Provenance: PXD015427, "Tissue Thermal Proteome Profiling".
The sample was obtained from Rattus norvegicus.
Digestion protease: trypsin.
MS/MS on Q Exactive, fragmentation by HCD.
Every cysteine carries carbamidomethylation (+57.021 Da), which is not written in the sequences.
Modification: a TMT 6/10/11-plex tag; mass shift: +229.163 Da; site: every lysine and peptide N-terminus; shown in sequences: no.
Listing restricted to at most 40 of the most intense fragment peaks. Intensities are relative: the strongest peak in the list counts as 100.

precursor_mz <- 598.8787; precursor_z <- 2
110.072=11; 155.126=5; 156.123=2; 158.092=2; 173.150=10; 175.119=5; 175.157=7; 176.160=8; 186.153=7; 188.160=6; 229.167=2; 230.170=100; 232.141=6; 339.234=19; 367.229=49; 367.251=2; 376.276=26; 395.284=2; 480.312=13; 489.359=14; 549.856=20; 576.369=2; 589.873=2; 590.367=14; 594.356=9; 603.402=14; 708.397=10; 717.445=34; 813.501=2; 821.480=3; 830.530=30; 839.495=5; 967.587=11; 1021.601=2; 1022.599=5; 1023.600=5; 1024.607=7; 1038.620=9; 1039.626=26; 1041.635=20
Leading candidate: HLNGGIK
Probability: 0.98
Modifications: only the fixed ones
Elemental formula: C48[13C]8H95N13[15N]2O13
Explained intensity: 66%
Cleavages seen: 5 of 6
Source protein: Tetratricopeptide repeat domain 39D (Ttc39d, D4A7N7)
Location: 222-228
Protein's organism: Rattus norvegicus
Observed mass: 1195.743 Da
Order not fixed by the main ion series: none
Fragment assignments:
  110.07 Imm-H
  230.17 cleaved tag
  339.23 a1
  367.23 b1
  376.28 y1
  480.31 b2
  489.36 y2
  589.87 parent-H2O 2+
  590.37 parent-NH3 2+
  594.36 b3
  603.40 y4
  708.40 b5
  717.45 y5
  813.50 y6-NH3
  821.48 b6
  830.53 y6